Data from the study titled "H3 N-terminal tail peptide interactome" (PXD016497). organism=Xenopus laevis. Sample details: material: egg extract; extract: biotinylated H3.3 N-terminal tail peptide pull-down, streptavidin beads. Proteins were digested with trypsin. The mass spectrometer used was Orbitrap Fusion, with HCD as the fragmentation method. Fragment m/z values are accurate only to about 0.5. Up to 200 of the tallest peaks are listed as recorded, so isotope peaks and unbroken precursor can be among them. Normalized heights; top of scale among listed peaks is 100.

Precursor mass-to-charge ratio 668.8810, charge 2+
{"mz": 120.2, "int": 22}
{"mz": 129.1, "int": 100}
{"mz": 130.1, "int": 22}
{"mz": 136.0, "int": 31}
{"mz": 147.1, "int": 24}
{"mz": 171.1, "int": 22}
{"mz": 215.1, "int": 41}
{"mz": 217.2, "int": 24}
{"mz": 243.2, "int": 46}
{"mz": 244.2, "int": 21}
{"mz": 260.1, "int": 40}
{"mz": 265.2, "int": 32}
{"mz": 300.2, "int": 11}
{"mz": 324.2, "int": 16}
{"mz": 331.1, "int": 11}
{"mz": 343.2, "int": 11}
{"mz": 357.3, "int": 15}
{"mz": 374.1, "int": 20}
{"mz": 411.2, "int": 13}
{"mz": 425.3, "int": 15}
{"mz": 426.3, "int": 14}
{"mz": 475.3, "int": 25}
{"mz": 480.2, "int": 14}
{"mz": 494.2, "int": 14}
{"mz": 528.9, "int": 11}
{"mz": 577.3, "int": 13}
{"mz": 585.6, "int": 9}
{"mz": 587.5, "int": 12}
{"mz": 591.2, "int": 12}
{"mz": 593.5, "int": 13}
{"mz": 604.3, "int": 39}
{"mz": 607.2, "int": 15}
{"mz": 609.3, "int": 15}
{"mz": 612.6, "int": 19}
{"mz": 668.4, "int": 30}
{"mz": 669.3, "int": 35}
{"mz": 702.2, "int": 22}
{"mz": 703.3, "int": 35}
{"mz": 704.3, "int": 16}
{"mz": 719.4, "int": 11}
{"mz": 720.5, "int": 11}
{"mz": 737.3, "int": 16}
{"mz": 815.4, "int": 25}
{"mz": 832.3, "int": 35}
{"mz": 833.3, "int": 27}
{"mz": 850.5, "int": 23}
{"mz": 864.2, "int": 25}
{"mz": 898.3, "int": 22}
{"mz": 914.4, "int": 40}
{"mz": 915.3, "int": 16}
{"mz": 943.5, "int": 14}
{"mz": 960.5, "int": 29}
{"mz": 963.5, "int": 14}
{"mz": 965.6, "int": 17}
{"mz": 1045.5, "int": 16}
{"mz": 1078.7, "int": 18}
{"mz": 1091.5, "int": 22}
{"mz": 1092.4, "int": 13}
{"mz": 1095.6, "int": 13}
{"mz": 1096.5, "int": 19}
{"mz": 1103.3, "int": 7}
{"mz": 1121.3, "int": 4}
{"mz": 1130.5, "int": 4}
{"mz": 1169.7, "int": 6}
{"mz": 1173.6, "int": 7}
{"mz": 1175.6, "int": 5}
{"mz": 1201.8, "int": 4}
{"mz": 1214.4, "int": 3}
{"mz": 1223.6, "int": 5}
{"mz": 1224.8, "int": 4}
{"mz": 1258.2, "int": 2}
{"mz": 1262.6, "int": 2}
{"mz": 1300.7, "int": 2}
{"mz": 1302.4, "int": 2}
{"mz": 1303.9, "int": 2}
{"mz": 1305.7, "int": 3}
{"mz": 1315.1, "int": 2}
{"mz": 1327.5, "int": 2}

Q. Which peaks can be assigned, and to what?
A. y2+ (260.1); y3+ (331.1); y4+ (494.2); y5+ (609.3); y6+ (737.3); y7+ (850.5); y8+ (963.5); y10+ (1223.6); y10++ (612.6); b2+ (243.2); b3+ (374.1); y5-H2O+ (591.2); y6-H2O+ (719.4); a2+ (215.1); immonium Y (136.0); y10+ M+1 (1224.8)

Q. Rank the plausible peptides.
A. {"LEMILKDYAKL": "high"}

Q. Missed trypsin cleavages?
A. 2 missed, following K6 and K10.

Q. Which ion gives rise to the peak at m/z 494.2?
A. You are looking at y4+ at m/z 494.2, which corresponds to the last 4 residues (YAKL), charge 1+.